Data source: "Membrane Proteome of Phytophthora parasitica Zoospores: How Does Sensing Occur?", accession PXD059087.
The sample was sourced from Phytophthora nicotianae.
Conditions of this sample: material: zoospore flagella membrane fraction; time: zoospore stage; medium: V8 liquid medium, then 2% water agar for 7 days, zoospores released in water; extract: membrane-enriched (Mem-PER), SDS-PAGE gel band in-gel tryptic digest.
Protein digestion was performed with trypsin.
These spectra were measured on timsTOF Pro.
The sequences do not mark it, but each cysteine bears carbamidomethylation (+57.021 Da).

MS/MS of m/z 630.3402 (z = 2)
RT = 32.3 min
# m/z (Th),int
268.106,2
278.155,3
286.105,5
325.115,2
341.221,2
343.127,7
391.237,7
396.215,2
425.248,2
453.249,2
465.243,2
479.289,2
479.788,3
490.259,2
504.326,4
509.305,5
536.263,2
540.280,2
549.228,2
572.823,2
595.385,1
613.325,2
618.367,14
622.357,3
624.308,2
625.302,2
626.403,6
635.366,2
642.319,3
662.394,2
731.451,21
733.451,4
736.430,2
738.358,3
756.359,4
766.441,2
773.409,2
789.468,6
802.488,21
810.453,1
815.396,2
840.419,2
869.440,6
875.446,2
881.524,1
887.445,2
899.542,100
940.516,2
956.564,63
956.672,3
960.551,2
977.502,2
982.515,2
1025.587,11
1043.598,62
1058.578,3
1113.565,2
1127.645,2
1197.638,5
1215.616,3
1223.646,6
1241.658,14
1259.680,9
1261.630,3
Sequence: DTSGPALNILMK
P(correct): 0.99
Alternatives: -
Modified residues: none
Elemental formula: C54H94N14O18S
Monoisotopic mass: 1258.6591 Da
Cleavages seen: 11 of 11
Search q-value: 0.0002
Observed mass: 1258.666 Da
Labelled peaks: y2 = 278.155; y3 = 391.237; y4 = 504.326; y5 = 618.367; y6 = 731.451; y7 = 802.488; y8 = 899.542; y9 = 956.564; y10 = 1043.598; y11^2 = 572.823; b7 = 642.319; b8 = 756.359; b9 = 869.440; b10 = 982.515; b11 = 1113.565; y10-H2O = 1025.587; b3-H2O = 286.105; b4-H2O = 343.127; b7-H2O = 624.308; precursor = 1259.680; int LNI = 341.221